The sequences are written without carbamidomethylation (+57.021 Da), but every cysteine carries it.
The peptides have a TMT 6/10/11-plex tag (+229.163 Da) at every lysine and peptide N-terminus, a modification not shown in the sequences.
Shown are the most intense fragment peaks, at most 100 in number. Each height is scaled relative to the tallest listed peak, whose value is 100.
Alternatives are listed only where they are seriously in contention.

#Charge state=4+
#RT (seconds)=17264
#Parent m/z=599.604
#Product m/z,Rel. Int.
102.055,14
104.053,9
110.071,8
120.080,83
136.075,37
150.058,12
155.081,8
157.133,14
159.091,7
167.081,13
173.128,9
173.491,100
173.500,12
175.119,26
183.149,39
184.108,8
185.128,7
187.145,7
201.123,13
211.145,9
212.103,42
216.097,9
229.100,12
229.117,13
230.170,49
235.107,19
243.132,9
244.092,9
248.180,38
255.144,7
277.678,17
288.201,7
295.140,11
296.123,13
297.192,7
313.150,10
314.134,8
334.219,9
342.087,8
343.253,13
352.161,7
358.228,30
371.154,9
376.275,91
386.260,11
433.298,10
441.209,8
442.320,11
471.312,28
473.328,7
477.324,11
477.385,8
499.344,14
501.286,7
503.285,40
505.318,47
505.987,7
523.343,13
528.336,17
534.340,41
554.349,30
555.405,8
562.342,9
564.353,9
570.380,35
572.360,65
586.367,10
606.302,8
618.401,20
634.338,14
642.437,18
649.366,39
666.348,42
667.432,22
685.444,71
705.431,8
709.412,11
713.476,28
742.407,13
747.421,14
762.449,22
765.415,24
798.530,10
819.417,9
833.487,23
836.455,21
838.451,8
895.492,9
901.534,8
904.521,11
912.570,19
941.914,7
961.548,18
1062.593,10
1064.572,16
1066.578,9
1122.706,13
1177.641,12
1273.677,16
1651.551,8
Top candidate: QLTLLGGPIPNTGAALDFVLR - secure, 99%
Modified residues: only the fixed ones | Chemical formula: C107[13C]4H184N27[15N]O30 | Theoretical neutral mass: 2394.3838 Da | Measured neutral mass: 2394.387 Da | Residues the ladder does not order: P8-I9, P10-N11, F18-V19
Fragment matches:
ion	m/z
imm. F	120.08
b4	685.44
b3	572.36
cleaved tag	230.17
internal GGP	212.10
y4	534.34
y5	649.37
b3-H2O	554.35
b1	358.23
b2	471.31
y1	175.12
y7	833.49
b4-H2O	667.43
y6	762.45
b7	912.57
y9	961.55
y12	1273.68
b9	1122.71
internal PNT-H2O	295.14
y8	904.52
internal PNT	313.15
b5	798.53
y10	1062.59
internal PNTGA	441.21
y2	288.20

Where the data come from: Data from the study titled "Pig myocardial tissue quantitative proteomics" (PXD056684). The sample comes from Sus scrofa domesticus. Conditions of this sample: strain: Large White; material: myocardial tissue. Proteolytic enzyme: trypsin. Recorded with HCD fragmentation (instrument: Orbitrap Fusion).